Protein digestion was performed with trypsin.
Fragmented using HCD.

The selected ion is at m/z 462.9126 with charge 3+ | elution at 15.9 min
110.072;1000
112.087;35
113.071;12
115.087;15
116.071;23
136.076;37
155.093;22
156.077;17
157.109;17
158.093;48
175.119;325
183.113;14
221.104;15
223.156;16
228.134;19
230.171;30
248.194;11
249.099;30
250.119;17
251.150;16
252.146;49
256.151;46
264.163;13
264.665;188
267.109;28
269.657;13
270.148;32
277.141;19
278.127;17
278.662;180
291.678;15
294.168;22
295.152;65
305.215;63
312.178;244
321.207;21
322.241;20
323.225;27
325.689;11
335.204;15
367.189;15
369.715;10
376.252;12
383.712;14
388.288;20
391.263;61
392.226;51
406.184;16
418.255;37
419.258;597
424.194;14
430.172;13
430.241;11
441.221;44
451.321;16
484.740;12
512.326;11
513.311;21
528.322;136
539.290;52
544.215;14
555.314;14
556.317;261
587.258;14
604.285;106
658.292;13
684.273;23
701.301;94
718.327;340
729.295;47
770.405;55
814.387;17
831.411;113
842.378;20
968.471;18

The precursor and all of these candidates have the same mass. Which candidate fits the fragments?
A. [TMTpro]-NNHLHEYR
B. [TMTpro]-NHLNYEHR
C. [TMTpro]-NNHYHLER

[TMTpro]-NHLNYEHR, labeled B.

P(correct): 0.99
Matched peaks: [(110.072, "imm(H)"), (112.087, "imm(R-NH3)"), (136.076, "imm(Y)"), (157.109, "y1-H2O"), (158.093, "y1-NH3"), (175.119, "y1"), (223.156, "internal-HL-CO"), (228.134, "internal-LN"), (249.099, "internal-EH-H2O"), (251.150, "internal-HL"), (267.109, "internal-EH"), (269.657, "b2-H2O++"), (270.148, "b2-NH3++"), (278.662, "b2++"), (294.168, "y2-H2O"), (295.152, "y2-NH3"), (305.215, "intact tag"), (312.178, "y2"), (335.204, "b3++"), (383.712, "b4-NH3++"), (391.263, "a1"), (392.226, "b4++"), (419.258, "b1"), (424.194, "y3-NH3"), (430.172, "internal-YEH"), (441.221, "y3"), (484.740, "y7++"), (528.322, "a2"), (539.290, "b2-NH3"), (544.215, "internal-NYEH"), (556.317, "b2"), (587.258, "y4-NH3"), (604.285, "y4"), (701.301, "y5-NH3"), (718.327, "y5"), (814.387, "y6-NH3"), (831.411, "y6"), (968.471, "y7")]